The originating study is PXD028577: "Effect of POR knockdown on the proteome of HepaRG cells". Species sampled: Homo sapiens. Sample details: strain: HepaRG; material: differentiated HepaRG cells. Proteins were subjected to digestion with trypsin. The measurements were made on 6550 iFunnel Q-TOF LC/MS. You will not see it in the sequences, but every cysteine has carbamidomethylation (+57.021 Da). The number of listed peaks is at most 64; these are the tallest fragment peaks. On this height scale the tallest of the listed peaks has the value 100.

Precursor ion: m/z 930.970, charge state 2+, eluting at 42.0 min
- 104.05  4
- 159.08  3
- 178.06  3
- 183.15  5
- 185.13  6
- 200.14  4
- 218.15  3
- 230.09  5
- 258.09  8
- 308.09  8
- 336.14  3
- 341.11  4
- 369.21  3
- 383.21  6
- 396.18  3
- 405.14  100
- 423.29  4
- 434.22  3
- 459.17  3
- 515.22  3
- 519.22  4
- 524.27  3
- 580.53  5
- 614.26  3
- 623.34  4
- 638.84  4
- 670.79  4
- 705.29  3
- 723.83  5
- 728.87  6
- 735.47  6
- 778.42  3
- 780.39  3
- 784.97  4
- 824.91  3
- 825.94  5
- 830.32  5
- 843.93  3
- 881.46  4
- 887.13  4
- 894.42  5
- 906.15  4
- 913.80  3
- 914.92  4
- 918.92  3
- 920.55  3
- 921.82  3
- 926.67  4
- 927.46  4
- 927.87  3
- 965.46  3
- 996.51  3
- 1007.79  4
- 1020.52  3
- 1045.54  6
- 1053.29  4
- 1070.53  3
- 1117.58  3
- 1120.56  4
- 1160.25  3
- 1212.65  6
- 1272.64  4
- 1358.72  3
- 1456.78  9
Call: AIGAVPLIQGEYMIPCE
Certainty: 45%
Peaks accounted for: [(104.05, "imm. M"), (185.13, "b2"), (308.09, "y2"), (405.14, "y3"), (423.29, "int(VPLI)"), (735.47, "b8"), (920.55, "b10"), (1212.65, "b12"), (1456.78, "b14")]